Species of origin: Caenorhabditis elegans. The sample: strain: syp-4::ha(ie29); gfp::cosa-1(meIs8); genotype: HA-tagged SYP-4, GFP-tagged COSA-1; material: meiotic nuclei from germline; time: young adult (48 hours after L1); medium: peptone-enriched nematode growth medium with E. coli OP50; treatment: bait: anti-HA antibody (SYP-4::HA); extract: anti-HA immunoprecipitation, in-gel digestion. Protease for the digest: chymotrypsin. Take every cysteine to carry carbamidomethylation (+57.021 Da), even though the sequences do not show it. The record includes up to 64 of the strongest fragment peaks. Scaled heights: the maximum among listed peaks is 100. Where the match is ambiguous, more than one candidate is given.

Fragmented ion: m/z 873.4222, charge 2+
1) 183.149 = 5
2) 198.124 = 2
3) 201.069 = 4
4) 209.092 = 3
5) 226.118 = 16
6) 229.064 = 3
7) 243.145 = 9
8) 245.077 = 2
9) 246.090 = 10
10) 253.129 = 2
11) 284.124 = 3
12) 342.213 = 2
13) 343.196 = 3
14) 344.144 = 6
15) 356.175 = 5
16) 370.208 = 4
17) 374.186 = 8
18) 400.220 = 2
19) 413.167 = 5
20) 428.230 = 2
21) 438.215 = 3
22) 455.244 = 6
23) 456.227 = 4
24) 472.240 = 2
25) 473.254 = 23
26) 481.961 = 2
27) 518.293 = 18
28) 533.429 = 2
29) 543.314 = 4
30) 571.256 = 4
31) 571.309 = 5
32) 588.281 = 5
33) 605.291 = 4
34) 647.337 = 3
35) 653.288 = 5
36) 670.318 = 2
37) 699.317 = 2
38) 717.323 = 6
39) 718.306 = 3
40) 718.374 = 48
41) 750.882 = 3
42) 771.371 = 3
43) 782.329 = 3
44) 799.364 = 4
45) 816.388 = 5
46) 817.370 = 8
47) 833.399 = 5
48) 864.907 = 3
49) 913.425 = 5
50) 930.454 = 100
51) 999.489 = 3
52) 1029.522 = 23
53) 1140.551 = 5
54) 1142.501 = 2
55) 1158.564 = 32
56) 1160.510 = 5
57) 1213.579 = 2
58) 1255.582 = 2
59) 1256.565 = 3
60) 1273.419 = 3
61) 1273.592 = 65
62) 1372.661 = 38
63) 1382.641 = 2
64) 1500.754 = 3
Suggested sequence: MNKVDEVPDAETREL - 99%
Elemental formula: C72H120N20O28S
Precursor mass error: -0.2 ppm
Intensity explained: 83%
Backbone bonds with an ion: 10 of 14
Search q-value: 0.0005
Interpreted peaks:
y4 518.293
y5 647.337
y6 718.374
y7 833.399
y8 930.454
y9 1029.522
y10 1158.564
y11 1273.592
y12 1372.661
y13 1500.754
y13++ 750.882
b2 246.090
b3 374.186
b4 473.254
b5 588.281
b6 717.323
b7 816.388
y3-NH3 400.220
y8-NH3 913.425
y10-H2O 1140.551
y11-H2O 1255.582
y11-NH3 1256.565
b2-NH3 229.064
b3-H2O 356.175
b4-H2O 455.244
b4-NH3 456.227
b5-NH3 571.256
b6-H2O 699.317
b7-NH3 799.364
prec-NH3++ 864.907
internal NK 243.145
internal DE 245.077
internal PDA 284.124
internal NKV 342.213
internal KVD 343.196
internal VDE 344.144
internal PDAE 413.167
internal KVDE 472.240
internal PDAETR 670.318